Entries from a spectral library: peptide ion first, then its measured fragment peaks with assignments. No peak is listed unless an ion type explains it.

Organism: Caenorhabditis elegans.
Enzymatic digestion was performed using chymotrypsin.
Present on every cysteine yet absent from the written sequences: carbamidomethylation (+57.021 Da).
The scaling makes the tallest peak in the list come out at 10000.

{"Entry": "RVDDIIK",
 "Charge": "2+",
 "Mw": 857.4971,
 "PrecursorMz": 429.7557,
 "ions": [[486.231, 10000, "b4"], [599.316, 3284, "b5"], [147.113, 1497, "y1"], [129.102, 1298, "y1-H2O"], [130.086, 1189, "y1-NH3"], [684.405, 923, "a6"], [371.204, 801, "b3"], [469.204, 763, "b4-NH3"], [712.399, 512, "b6"], [260.197, 457, "y2"], [571.321, 315, "a5"], [582.289, 198, "b5-NH3"], [354.177, 124, "b3-NH3"], [373.281, 106, "y3"], [256.177, 100, "b2"]]}
Conf.: 99%

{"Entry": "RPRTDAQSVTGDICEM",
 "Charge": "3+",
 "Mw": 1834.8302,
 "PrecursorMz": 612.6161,
 "ions": [[1284.630, 10000, "b12"], [261.090, 953, "y2-H2O"], [1397.717, 653, "b13"], [150.058, 618, "y1"], [1686.787, 500, "b15"], [1658.794, 487, "a15"], [912.464, 441, "b8"], [290.080, 431, "int(CE)"], [1529.750, 424, "a14"], [626.336, 424, "b5"], [1557.745, 387, "b14"], [1369.714, 319, "a13"], [1011.535, 314, "b9"], [1169.601, 306, "b11"], [1266.621, 264, "b12-H2O"], [274.103, 244, "int(TGD)"], [313.672, 240, "b5^2+"], [439.131, 167, "y3"], [201.123, 145, "int(VT)"], [895.442, 140, "b8-NH3"], [1112.582, 138, "b10"], [173.128, 133, "int(VT-CO)"], [279.100, 131, "y2"], [1094.573, 119, "b10-H2O"], [808.404, 118, "b7-NH3"], [413.220, 116, "b7^2+"], [1267.604, 102, "b12-NH3"]]}
Conf.: 99%

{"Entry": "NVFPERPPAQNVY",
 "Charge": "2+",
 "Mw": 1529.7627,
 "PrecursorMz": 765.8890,
 "ions": [[186.124, 10000, "a2"], [1170.591, 8154, "y10"], [214.119, 5151, "b2"], [1317.660, 2246, "y11"], [788.396, 1807, "y7"], [361.188, 1541, "b3"], [169.097, 1489, "int(PA)"], [1108.590, 1322, "a10"], [383.204, 894, "int(PER)"], [141.102, 842, "int(PA-CO)"], [1136.586, 651, "b10"], [944.499, 648, "y8"], [182.081, 572, "y1"], [743.380, 559, "b6"], [508.253, 535, "int(PPAQN)"], [1250.625, 522, "b11"], [1153.563, 486, "y10-NH3"], [281.150, 417, "y2"], [343.177, 411, "b3-H2O"], [394.211, 409, "int(PPAQ)"], [530.273, 392, "int(FPER)"], [1073.540, 389, "y9"], [1222.639, 371, "a11"], [927.467, 352, "y8-NH3"], [607.320, 303, "int(PPAQNV)"], [136.076, 274, "Y immonium"], [297.155, 255, "int(PAQ)"], [197.093, 229, "b2-NH3"], [568.798, 222, "b10^2+"]]}
Conf.: 99%

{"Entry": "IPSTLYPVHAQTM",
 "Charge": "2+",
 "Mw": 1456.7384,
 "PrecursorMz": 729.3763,
 "ions": [[136.075, 10000, "Y immonium"], [783.385, 8864, "y7"], [268.130, 5435, "int(PST-H2O)"], [587.263, 5293, "y5"], [946.447, 4757, "y8"], [1247.613, 4306, "y11"], [399.225, 3340, "b4"], [533.284, 3210, "int(PVHAQ)"], [286.140, 3196, "int(PST)"], [381.214, 2988, "b4-H2O"], [334.188, 2514, "int(PVH)"], [183.149, 2447, "a2"], [1059.537, 2127, "y9"], [405.225, 2022, "int(PVHA)"], [371.229, 1964, "a4"], [562.289, 1906, "int(PSTLY)"], [1160.587, 1838, "y10"], [383.193, 1806, "y7-H2O^2+"], [211.144, 1746, "b2"], [634.333, 1646, "int(PVHAQT)"], [497.251, 1426, "int(YPVH)"], [569.254, 1382, "y5-H2O"], [570.234, 1158, "y5-NH3"], [1344.660, 1146, "y12"], [150.058, 1104, "y1"]]}
Conf.: 99%

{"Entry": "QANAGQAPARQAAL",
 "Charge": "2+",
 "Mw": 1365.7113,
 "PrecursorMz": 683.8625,
 "ions": [[726.427, 10000, "y7"], [982.545, 6777, "y10"], [797.464, 5415, "y8"], [297.120, 5396, "b3-NH3"], [1167.625, 4636, "y12"], [1053.582, 3137, "y11"], [368.157, 2395, "b4-NH3"], [925.523, 1912, "y9"], [200.103, 1830, "b2"], [425.178, 1711, "b5-NH3"], [182.093, 1503, "b2-H2O"], [314.146, 1499, "b3"], [172.108, 1407, "a2"], [186.087, 1290, "int(AN)"], [296.136, 1161, "b3-H2O"], [624.275, 931, "b7-NH3"], [257.125, 884, "int(ANA)"], [367.173, 880, "b4-H2O"], [709.397, 827, "y7-NH3"], [595.330, 806, "int(PARQAA)"], [908.495, 798, "y9-NH3"], [442.205, 779, "b5"], [524.294, 753, "int(PARQA)"], [1238.666, 676, "y13"], [552.255, 629, "b6-H2O"], [424.195, 602, "b5-H2O"], [558.337, 594, "y5"], [1150.601, 593, "y12-NH3"], [1075.542, 564, "b11-H2O"], [623.291, 537, "b7-H2O"], [453.257, 467, "int(PARQ)"], [1146.579, 435, "b12-H2O"], [325.199, 396, "int(PAR)"], [203.139, 390, "y2"], [629.374, 383, "y6"], [385.184, 359, "b4"], [947.483, 353, "b10-H2O"], [1217.615, 351, "b13-H2O"], [948.468, 347, "b10-NH3"], [1235.626, 339, "b13"]]}
Conf.: 99%